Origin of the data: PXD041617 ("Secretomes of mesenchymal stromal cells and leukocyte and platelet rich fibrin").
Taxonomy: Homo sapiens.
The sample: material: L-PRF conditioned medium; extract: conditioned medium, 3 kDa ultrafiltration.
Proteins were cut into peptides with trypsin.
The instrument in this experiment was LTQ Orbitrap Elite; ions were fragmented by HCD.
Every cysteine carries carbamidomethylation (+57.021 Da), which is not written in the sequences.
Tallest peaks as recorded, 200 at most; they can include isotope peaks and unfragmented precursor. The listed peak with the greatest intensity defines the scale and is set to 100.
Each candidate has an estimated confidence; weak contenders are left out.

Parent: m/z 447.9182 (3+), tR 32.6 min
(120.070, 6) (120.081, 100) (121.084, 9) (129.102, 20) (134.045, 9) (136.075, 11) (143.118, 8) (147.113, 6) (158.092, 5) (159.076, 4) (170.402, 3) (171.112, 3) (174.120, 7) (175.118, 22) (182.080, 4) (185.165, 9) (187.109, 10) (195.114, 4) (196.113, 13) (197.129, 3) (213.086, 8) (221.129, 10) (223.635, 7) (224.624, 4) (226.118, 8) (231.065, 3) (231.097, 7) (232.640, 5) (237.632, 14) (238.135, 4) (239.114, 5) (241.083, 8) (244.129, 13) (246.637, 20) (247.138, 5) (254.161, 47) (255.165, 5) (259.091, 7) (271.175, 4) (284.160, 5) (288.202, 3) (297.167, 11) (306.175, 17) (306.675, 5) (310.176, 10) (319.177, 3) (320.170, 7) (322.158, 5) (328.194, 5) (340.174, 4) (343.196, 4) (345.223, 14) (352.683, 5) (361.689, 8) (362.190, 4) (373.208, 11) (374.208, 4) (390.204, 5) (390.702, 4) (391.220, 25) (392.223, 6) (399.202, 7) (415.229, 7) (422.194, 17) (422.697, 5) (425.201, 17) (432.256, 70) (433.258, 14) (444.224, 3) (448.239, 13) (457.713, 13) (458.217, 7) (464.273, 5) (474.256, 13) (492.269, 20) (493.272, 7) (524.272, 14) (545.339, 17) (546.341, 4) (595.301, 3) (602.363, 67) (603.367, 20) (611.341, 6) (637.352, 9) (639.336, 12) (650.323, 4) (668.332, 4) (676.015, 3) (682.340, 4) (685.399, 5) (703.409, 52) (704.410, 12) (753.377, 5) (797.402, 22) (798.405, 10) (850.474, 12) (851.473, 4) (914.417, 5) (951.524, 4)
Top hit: RPHTFTGLSGLR
Confidence: 0.99
Modifications: none; Calculated monoisotopic mass: 1340.7313 Da; Share of listed intensity explained: 68%; Bonds covered: 10 of 11; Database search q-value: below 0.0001; Measured neutral mass: 1340.733 Da; Specificity: one end was not made by the enzyme
Fragment matches: 175.118 is y1, 288.202 is y2, 345.223 is y3, 432.256 is y4, 545.339 is y5, 602.363 is y6, 703.409 is y7, 850.474 is y8, 951.524 is y9, 254.161 is b2, 391.220 is b3, 196.113 is b3++, 492.269 is b4, 246.637 is b4++, 639.336 is b5, 320.170 is b5++, 797.402 is b7, 399.202 is b7++, 158.092 is y1-NH3, 271.175 is y2-NH3, 328.194 is y3-NH3, 415.229 is y4-NH3, 685.399 is y7-H2O, 373.208 is b3-H2O, 187.109 is b3-H2O++, 474.256 is b4-H2O, 237.632 is b4-H2O++, 361.689 is b6-H2O++, 390.204 is b7-H2O++, 464.273 is a4, 611.341 is a5, 143.118 is int. GL-CO, 159.076 is int. TG, 171.112 is int. GL, 239.114 is int. HT, 120.081 is imm(F), 121.084 is imm(F) M+1, 238.135 is b4-H2O++ M+1, 247.138 is b4++ M+1, 255.165 is b2 M+1, 362.190 is b6-H2O++ M+1, 374.208 is b3-H2O M+1, 390.702 is b7-H2O++ M+1, 392.223 is b3 M+1, 433.258 is y4 M+1, 493.272 is b4 M+1, 546.341 is y5 M+1, 603.367 is y6 M+1, 704.410 is y7 M+1, 798.405 is b7 M+1, 851.473 is y8 M+1